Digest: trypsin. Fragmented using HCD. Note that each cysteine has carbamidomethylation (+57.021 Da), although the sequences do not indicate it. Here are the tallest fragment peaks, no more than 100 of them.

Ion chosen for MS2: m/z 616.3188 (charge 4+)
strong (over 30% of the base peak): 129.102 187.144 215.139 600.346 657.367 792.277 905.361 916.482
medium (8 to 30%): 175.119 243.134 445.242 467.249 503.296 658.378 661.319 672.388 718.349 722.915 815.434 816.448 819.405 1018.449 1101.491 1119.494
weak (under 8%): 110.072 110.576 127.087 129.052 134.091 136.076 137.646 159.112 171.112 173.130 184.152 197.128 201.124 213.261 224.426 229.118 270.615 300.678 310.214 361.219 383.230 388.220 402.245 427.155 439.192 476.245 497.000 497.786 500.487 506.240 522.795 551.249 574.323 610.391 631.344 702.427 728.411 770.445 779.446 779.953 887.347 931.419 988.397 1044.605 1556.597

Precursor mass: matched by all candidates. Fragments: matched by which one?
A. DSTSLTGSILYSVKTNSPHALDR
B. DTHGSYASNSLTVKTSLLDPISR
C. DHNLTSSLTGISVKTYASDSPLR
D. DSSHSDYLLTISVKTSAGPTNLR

Option D. Count the b and y ions that match: 1 for A, 1 for B, 1 for C and 18 for D.

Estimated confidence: firm
Identified fragments:
  905.361 b8
  187.144 internal LT-CO
  792.277 b7
  916.482 y9
  600.346 y5
  657.367 y6
  215.139 internal LT
  1101.491 b10-H2O
  1018.449 b9
  815.434 y8
  722.915 y14 2+
  503.296 y4
  672.388 y13 2+
  175.119 y1
  1119.494 b10
  728.411 y7
  522.795 y10 2+
  197.128 internal LT-H2O
  887.347 b8-H2O
  779.953 y15 2+ isotope
  402.245 y3
  388.220 internal KTSA
  201.124 internal IS
  779.446 y15 2+
  770.445 y15-H2O 2+
  427.155 b4
  551.249 b10-H2O 2+
  136.076 Imm-Y
  300.678 y5 2+
  173.130 internal IS-CO
  110.072 Imm-H